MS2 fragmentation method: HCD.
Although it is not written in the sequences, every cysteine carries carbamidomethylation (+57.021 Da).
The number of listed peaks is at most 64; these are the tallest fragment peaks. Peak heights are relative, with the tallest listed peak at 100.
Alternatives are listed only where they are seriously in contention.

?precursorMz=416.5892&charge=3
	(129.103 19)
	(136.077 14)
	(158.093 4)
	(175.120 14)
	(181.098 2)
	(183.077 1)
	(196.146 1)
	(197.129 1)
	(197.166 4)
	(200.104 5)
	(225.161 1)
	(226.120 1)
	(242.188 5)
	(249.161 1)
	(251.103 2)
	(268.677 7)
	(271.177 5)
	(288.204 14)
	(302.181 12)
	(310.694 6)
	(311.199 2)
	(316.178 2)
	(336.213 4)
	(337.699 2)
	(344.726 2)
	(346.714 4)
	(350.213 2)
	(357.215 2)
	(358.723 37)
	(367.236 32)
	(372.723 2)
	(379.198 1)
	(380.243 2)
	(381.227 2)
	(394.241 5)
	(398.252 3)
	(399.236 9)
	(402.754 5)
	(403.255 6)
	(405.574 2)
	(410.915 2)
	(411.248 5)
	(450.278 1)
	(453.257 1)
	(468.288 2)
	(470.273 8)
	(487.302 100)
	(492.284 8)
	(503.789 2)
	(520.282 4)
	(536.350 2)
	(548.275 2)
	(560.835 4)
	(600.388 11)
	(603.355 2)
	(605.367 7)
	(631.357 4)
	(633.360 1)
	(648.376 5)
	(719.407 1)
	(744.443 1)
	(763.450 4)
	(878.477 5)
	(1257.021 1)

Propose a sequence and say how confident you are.
KLKDYLAQIR
Conf.: confident
Also possible: none found

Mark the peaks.
y1 = 175.120; y2 = 288.204; y4 = 487.302; y5 = 600.388; y6 = 763.450; y7 = 878.477; y8^2 = 503.789; b2 = 242.188; b5 = 648.376; y1-NH3 = 158.093; y2-NH3 = 271.177; y3-H2O = 398.252; y3-NH3 = 399.236; y4-NH3 = 470.273; b2-NH3 = 225.161; b4-NH3 = 468.288; b5-NH3^2 = 316.178; b6-NH3^2 = 372.723; parent-NH3^3 = 410.915; internal AQ = 200.104; internal LKD = 357.215; internal LKDY = 520.282; immonium Y = 136.077

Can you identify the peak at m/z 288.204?
m/z 288.204, ion y2, the last 2 residues (IR), charge 1+.

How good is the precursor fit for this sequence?
The theoretical m/z is 416.5872, which gives an error of +4.8 ppm.

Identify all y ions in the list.
y1, y2, y4, y5, y6, y7 and y8.

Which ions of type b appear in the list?
b2 and b5.